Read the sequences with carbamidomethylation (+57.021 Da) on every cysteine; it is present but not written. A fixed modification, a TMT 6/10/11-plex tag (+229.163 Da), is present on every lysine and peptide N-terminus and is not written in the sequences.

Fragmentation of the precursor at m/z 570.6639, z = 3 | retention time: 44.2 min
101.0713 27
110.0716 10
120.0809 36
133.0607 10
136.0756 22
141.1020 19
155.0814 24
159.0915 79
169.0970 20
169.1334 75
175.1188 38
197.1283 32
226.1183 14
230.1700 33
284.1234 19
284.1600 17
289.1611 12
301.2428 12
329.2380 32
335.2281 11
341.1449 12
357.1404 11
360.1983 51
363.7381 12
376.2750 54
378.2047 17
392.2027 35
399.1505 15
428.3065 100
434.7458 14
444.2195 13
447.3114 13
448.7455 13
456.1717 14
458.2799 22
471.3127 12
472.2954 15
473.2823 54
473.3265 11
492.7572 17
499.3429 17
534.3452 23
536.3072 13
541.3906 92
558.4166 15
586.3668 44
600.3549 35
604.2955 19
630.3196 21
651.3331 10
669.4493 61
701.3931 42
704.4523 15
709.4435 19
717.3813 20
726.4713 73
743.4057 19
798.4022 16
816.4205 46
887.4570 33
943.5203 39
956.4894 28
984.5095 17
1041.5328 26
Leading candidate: VVLQGPADDLLANR, probability 99%
Precursor mass error: +1.4 ppm; Bond coverage: 13 of 13; Source protein: ABC transporter ATP-binding protein (livF, A0A6P1ZLG7); Taxon: Oceanidesulfovibrio marinus; Measured neutral mass: 1708.970 Da
Matched peaks:
101.0713,imm(Q)
141.1020,int PA-CO
155.0814,int GP
169.0970,int PA
175.1188,y1
226.1183,int GPA
230.1700,tag ion
284.1234,int PAD
289.1611,y2
301.2428,a1
329.2380,b1
341.1449,int GPAD
360.1983,y3
399.1505,int PADD
428.3065,b2
473.2823,y4
492.7572,y9^2
541.3906,b3
586.3668,y5
669.4493,b4
701.3931,y6
709.4435,b5-NH3
726.4713,b5
798.4022,y7-H2O
816.4205,y7
887.4570,y8
984.5095,y9
1041.5328,y10

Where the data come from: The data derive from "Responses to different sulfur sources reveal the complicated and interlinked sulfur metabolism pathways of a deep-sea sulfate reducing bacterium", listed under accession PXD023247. The analysed material came from Oceanidesulfovibrio marinus. The sample: run type: fraction series; strain: CS1; material: cells. Digest: trypsin. The mass spectrometer used was Q Exactive Plus, with HCD as the fragmentation method.